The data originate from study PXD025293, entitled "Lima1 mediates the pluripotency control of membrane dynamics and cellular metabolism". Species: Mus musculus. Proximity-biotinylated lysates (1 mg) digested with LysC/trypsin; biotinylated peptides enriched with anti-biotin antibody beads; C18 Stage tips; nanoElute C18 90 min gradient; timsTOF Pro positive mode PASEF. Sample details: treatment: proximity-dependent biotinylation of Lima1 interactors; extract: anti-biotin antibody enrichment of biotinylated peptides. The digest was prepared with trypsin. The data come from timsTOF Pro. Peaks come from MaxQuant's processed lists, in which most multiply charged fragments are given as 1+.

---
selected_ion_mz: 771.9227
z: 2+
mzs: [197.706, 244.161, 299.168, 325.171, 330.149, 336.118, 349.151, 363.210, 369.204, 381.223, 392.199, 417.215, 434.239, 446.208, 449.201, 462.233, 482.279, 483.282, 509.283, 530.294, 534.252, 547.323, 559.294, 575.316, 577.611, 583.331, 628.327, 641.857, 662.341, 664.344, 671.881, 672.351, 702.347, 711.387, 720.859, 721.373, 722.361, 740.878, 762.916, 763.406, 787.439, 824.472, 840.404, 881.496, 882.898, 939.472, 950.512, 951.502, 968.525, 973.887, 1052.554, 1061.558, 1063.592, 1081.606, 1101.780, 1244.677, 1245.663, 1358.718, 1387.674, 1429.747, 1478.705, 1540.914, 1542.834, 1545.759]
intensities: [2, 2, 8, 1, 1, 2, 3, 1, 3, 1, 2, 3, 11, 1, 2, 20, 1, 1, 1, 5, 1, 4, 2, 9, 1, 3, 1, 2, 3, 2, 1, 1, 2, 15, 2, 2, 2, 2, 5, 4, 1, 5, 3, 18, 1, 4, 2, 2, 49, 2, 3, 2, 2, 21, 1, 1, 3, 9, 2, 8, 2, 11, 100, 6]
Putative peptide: IANYISGIQTIGHR
Match confidence: 99%
Modifications: none
Formula: C68H111N21O20
Monoisotopic mass: 1541.8314 Da
Intensity explained: 79%
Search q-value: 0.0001
Protein match: Splicing factor 3B subunit 3 (Sf3b3, Q921M3)
Measured neutral mass: 1541.831 Da
Peptide ends: one end was not made by the enzyme
Residues the ladder does not order: G12-R14
Peaks accounted for: 1542.834 (parent), 968.525 (y9), 1081.606 (y10), 462.233 (b4), 881.496 (y8), 711.387 (y6), 434.239 (a4), 575.316 (b5), 1358.718 (y12), 1429.747 (y13), 299.168 (b3), 762.916 (parent-H2O++), 824.472 (y7), 763.406 (parent-NH3++), 547.323 (a5), 349.151 (int(ANY)), 583.331 (y5), 369.204 (y3), 662.341 (b6), 950.512 (y9-H2O), 702.347 (b7-NH3), 951.502 (y9-NH3), 1061.558 (b10), 1063.592 (y10-H2O), 1244.677 (y11), 482.279 (y4)